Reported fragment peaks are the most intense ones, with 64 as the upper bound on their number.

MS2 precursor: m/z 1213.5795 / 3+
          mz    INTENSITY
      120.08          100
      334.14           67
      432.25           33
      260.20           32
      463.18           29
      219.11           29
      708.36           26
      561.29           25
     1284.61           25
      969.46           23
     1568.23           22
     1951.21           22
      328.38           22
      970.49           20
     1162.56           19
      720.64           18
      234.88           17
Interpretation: FADELGADKLLTGHNLDDEAQTALMNFFEGDLK, probability 90%
Modifications: none
Calculated monoisotopic mass: 3637.7246 Da
Error: -2.2 ppm
Matched intensity: 73%
Bonds covered: 9 of 32
Protein: tRNA 2-thiolation protein NcsA (ncsA, D4GSH6)
Position in protein: 157-189
Taxon: Haloferax volcanii
Observed mass: 3637.717 Da
Peak labels: 120.08 -> imm(F); 219.11 -> b2; 260.20 -> y2; 334.14 -> b3; 432.25 -> y4; 463.18 -> b4; 561.29 -> y5; 708.36 -> y6; 969.46 -> y8; 1284.61 -> y11

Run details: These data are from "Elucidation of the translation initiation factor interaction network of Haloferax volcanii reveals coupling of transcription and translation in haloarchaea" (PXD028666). Species sampled: Haloferax volcanii. Nickel-chelating Sepharose affinity eluates dialyzed, trypsin digested, C18 desalted; nanoLC on 50 cm C18 column, Orbitrap Velos Pro, data-dependent CID or HCD MS/MS; Proteome Discoverer SEQUEST search. Conditions of this sample: material: cytoplasmic extract, nickel affinity eluate; extract: His6-tag co-affinity isolation, tryptic digest. The digesting enzyme was trypsin. Peptides were fragmented with HCD and the spectra were recorded on LTQ Orbitrap Velos.